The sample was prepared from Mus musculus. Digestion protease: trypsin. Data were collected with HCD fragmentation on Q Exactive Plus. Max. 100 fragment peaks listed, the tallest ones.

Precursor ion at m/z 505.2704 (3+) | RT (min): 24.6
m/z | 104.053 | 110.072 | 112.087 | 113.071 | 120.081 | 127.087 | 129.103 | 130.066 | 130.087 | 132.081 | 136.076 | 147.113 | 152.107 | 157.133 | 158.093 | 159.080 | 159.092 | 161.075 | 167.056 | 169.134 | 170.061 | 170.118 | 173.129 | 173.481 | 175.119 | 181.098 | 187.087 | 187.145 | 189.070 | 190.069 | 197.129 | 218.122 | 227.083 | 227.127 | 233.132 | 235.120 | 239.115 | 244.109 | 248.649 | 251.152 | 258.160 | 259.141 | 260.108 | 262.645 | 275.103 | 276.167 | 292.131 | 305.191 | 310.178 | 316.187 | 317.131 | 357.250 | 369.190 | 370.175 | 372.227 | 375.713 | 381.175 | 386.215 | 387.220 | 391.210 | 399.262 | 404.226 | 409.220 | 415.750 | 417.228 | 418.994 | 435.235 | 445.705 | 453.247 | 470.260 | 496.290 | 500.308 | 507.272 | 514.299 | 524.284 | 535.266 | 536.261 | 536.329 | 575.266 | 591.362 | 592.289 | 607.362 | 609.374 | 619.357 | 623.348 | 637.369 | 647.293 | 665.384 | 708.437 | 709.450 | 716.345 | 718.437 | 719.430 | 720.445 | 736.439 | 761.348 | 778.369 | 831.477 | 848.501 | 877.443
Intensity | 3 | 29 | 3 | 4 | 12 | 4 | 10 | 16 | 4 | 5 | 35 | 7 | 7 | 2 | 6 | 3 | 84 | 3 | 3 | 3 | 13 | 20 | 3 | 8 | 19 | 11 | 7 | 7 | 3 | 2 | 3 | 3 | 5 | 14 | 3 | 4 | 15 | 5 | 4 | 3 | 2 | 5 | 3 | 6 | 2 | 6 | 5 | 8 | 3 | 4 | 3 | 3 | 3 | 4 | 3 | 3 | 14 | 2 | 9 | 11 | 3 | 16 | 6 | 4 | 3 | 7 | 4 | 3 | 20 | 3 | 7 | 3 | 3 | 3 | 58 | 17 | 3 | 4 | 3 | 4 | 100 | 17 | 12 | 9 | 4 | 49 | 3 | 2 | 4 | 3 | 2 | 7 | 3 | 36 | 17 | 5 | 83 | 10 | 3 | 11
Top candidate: HTK[hydroxyisobutyryl]AIVWGMQTR - 90%
Precursor mass error: +1.5 ppm
Bonds covered: 10 of 11
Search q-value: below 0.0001
Neutral mass: 1512.789 Da
Matched peaks: 104.053 = imm(M) | 110.072 = imm(H) | 112.087 = imm(R-NH3) | 158.093 = y1-NH3 | 159.092 = imm(W) | 161.075 = internal GM-CO | 175.119 = y1 | 189.070 = internal GM | 218.122 = b3-H2O++ | 227.127 = b3++ | 239.115 = b2 | 244.109 = internal WG | 258.160 = y2-H2O | 259.141 = y2-NH3 | 260.108 = internal MQ | 262.645 = b4++ | 276.167 = y2 | 316.187 = internal TK[hydroxyisobutyryl] | 317.131 = internal GMQ | 381.175 = y6-NH3++ | 386.215 = y3-H2O | 399.262 = internal K[hydroxyisobutyryl]AI | 404.226 = y3 | 435.235 = b3-H2O | 453.247 = b3 | 496.290 = a4 | 500.308 = internal TK[hydroxyisobutyryl]AI | 524.284 = b4 | 535.266 = y4 | 575.266 = y5-NH3 | 592.289 = y5 | 609.374 = a5 | 619.357 = b5-H2O | 637.369 = b5 | 736.439 = b6 | 761.348 = y6-NH3 | 778.369 = y6 | 877.443 = y7